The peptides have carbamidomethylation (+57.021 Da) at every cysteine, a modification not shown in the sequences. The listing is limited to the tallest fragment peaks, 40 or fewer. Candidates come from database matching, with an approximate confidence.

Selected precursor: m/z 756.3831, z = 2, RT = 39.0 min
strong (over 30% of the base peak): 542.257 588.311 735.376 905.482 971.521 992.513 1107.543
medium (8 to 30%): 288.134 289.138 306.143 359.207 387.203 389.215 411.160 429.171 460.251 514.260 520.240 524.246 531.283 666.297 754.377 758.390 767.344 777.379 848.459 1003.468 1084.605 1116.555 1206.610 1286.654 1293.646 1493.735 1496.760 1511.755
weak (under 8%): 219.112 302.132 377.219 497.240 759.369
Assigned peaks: 389.215 [y3], 460.251 [y4], 531.283 [y5], 588.311 [y6], 735.376 [y7], 848.459 [y8], 905.482 [y9], 992.513 [y10], 1107.543 [y11], 1206.610 [y12], 1293.646 [y13], 219.112 [b2], 306.143 [b3], 520.240 [b5], 777.379 [b8], 514.260 [y5-NH3], 288.134 [b3-H2O], 387.203 [b4-H2O], 759.369 [b8-H2O], 1511.755 [precursor], 302.132 [int(SVD)]
Candidate: FASVDSGLFGAAVDR
Confidence: 90%
Alternative assignments: nothing close
Source protein: Ubiquinol oxidase subunit 2 (qoxA, A0A0H3C994); Location: 276-290; Observed mass: 1510.752 Da; Order taken from the database: F1-A2, V13-R15

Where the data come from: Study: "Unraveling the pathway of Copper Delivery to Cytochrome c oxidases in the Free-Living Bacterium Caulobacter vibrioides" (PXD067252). The analysed material came from Caulobacter vibrioides NA1000. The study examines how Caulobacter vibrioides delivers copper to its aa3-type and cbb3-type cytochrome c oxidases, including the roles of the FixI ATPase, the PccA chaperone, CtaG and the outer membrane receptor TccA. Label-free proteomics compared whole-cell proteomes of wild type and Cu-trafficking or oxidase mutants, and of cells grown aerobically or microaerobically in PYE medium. Experimental condition: strain: NA1000; material: whole cells. Proteolysis was carried out with trypsin. The mass spectrometer used for acquisition was timsTOF Pro.